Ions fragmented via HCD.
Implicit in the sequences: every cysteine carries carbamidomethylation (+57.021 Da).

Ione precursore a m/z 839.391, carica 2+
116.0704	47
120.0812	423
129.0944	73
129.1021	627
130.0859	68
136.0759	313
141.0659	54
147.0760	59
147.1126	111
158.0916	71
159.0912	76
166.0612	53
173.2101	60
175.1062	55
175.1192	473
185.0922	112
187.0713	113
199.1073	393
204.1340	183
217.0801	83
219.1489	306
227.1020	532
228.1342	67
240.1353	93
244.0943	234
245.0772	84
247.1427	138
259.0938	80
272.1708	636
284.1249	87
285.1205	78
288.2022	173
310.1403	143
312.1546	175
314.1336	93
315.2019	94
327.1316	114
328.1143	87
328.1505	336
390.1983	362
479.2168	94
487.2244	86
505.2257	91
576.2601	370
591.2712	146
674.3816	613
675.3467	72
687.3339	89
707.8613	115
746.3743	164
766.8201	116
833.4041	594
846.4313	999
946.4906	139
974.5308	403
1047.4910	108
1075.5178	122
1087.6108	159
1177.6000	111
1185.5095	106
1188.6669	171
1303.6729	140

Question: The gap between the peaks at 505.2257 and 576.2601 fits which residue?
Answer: Gap 71.0344: alanine (A), residue mass 71.0371.

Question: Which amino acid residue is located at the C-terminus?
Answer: Lysine (K)

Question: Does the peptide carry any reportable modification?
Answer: Yes, the peptide bears deamidation on N15.

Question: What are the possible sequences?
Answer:
  SSPETTEISAVADAN[+0.9840]GK: secure, 99%

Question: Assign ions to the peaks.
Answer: [(129.1021, "y1-18"), (130.0859, "y1-17"), (147.0760, "a2"), (147.1126, "y1"), (204.1340, "y2"), (390.1983, "y4"), (487.2244, "y5-18"), (505.2257, "y5"), (576.2601, "y6"), (746.3743, "y8"), (833.4041, "y9"), (946.4906, "y10"), (1075.5178, "y11")]

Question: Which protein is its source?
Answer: Breast carcinoma-amplified sequence 1 (BCAS1, O75363), residues 62 to 78.

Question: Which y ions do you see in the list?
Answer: y1, y2, y4, y5, y6, y8, y9, y10 and y11.